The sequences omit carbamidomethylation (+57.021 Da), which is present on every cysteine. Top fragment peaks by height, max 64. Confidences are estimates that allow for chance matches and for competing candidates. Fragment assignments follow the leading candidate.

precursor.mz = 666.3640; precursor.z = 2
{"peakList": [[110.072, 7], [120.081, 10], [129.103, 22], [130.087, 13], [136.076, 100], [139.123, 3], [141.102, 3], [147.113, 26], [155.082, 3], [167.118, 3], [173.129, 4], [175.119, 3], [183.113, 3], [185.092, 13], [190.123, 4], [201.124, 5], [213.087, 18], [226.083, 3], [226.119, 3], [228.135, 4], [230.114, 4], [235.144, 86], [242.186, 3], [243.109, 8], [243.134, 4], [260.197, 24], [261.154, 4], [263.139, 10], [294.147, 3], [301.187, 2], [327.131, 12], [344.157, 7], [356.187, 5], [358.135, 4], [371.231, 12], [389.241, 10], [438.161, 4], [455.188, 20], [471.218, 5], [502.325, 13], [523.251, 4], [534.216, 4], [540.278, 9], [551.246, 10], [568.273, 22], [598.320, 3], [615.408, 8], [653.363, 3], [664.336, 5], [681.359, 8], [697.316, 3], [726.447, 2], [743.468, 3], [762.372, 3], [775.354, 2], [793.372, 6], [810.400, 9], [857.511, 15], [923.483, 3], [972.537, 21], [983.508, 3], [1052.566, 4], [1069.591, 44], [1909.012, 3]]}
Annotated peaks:
- y1, 147.113
- y2, 260.197
- y3, 389.241
- y4, 502.325
- y5, 615.408
- y6, 743.468
- y7, 857.511
- y8, 972.537
- y9, 1069.591
- b2, 263.139
- y1-H2O, 129.103
- y1-NH3, 130.087
- y2-H2O, 242.186
- y3-H2O, 371.231
- y6-NH3, 726.447
- y9-NH3, 1052.566
- a2, 235.144
- internal PD-CO, 185.092
- internal PD, 213.087
- internal NQ, 243.109
- internal IE, 243.134
- internal PDN, 327.131
- internal DNQ, 358.135
- internal PDNQ, 455.188
- internal DNQL, 471.218
- internal PDNQL, 568.273
- internal PDNQLI, 681.359
- imm(Y), 136.076
Ranked matches:
1. YVPDNQLIELK, probability 50%
2. YVPDNQLLELK, probability 50%
Measured neutral mass: 1330.713 Da

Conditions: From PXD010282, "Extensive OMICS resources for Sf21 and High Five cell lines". Species listed for the study: Spodoptera frugiperda and Trichoplusia ni. The sample: strain: Sf21; material: cells; extract: tryptic peptides, high pH reversed-phase prefractionated; method: MaxQuant Andromeda peak list, HCD FTMS. Digestion: trypsin. The peak lists were processed by MaxQuant, which moves fragments of known charge to their 1+ m/z.